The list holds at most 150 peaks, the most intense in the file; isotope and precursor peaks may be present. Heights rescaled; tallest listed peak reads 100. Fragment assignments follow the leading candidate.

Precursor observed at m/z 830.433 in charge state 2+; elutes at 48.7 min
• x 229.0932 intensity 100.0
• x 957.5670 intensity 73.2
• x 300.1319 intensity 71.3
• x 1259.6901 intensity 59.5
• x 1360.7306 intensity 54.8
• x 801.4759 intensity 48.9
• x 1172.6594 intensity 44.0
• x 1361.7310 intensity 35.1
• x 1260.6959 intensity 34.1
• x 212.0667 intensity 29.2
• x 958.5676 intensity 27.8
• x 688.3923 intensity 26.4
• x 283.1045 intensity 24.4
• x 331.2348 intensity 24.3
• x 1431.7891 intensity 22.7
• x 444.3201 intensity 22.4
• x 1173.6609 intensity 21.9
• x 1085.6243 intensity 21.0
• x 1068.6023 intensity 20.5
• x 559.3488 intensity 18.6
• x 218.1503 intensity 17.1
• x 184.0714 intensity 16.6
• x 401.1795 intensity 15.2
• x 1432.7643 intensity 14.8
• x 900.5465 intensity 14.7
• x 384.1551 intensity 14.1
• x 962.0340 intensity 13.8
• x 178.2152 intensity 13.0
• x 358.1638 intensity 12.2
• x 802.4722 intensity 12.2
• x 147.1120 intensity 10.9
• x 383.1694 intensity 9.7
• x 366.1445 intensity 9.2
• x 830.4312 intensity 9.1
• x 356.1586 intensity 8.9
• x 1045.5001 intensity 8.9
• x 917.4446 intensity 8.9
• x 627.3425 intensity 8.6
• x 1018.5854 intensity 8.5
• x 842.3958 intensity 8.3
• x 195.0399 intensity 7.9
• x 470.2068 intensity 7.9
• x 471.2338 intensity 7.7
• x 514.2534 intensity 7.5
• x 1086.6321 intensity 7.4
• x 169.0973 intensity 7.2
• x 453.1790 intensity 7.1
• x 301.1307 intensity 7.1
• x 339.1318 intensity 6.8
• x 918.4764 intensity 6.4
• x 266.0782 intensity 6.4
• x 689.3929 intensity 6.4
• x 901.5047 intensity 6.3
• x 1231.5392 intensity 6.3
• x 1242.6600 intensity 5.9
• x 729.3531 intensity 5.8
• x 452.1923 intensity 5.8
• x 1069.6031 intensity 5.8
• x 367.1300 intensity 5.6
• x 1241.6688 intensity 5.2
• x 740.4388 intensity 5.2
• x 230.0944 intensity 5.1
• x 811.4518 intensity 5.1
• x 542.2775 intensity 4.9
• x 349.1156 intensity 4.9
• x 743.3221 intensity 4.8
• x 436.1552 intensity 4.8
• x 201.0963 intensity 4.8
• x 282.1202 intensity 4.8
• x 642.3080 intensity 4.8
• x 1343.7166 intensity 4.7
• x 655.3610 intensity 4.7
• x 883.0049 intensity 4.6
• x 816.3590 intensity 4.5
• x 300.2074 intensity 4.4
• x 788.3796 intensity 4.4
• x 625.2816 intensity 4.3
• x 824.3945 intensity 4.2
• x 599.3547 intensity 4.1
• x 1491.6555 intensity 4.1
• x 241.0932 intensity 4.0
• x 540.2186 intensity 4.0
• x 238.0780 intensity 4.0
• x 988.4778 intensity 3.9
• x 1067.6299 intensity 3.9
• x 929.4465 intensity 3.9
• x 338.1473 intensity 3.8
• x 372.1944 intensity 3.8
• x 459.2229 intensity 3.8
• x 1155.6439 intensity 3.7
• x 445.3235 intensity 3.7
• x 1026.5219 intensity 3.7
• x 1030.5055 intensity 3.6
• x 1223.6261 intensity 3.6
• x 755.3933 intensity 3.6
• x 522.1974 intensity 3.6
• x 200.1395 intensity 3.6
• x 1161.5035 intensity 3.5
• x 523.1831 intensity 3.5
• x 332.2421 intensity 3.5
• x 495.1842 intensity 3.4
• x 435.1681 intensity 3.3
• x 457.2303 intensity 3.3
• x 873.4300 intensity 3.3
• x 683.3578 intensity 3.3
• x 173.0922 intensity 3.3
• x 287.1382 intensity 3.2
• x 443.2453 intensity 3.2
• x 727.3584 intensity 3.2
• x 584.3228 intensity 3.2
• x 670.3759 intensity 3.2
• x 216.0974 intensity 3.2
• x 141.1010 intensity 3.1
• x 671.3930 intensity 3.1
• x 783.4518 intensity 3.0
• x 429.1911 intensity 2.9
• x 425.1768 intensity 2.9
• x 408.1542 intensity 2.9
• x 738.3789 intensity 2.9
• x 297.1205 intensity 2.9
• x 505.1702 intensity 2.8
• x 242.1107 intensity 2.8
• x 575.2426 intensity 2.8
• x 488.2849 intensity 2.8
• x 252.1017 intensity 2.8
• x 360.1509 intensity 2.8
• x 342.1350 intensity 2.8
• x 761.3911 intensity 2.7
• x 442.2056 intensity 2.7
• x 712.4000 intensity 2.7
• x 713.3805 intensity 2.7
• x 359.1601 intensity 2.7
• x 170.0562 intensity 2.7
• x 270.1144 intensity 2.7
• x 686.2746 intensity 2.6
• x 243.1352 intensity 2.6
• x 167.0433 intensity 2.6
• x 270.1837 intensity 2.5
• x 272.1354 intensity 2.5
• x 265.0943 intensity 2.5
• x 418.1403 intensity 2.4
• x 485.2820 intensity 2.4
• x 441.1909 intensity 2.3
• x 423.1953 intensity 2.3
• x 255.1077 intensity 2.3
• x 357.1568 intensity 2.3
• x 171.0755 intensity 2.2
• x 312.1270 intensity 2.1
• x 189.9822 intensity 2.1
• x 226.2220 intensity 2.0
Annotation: 147.11 y1 +K, 218.15 y2 +A, 331.23 y3 +L, 444.32 y4 +I, 559.35 y5 +D, 688.39 y6 +E, 801.48 y7 +L, 900.55 y8 +V, 957.57 y9 +G, 1085.62 y10 +Q, 1172.66 y11 +S, 1259.69 y12 +S, 1360.73 y13 +T, 1431.79 y14 +A, 229.09 b2 +NN, 300.13 b3 +A, 401.18 b4 +T, 575.24 b6 +SS, 200.14 y2-H2O, 670.38 y6-H2O, 1068.60 y10-NH3, 1155.64 y11-NH3, 1241.67 y12-H2O, 1242.66 y12-NH3, 1343.72 y13-NH3, 212.07 b2-NH3, 282.12 b3-H2O, 283.10 b3-NH3, 383.17 b4-H2O, 384.16 b4-NH3, 470.21 b5-H2O, 686.27 b7-NH3, 201.10 a2, 272.14 a3, 830.43 p 2+, 173.09 int AT, 216.10 int SQ, 243.14 int LE, 270.18 int GVL, 287.14 int NAT, 358.16 int LED, 360.15 int SSQG, 457.23 int VLED, 230.09 b2 isotope, 445.32 y4 isotope, 689.39 y6 isotope, 802.47 y7 isotope, 958.57 y9 isotope, 1069.60 y10-NH3 isotope, 1086.63 y10 isotope, 1173.66 y11 isotope, 1260.70 y12 isotope, 1361.73 y13 isotope
Best candidate: NNATSSQGVLEDILAK
Confidence: 99%
Theoretical neutral mass: 1658.8475 Da; Bonds covered: 14 of 15; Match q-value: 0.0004; Observed mass: 1658.851 Da; Residues whose order the peaks leave open: none

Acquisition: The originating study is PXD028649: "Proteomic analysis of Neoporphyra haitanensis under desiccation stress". Organism of origin: Pyropia haitanensis. Experimental condition: material: thalli; treatment: hydrated (control). Proteins were proteolysed with trypsin. Instrument: Orbitrap Fusion Lumos (fragmentation by HCD).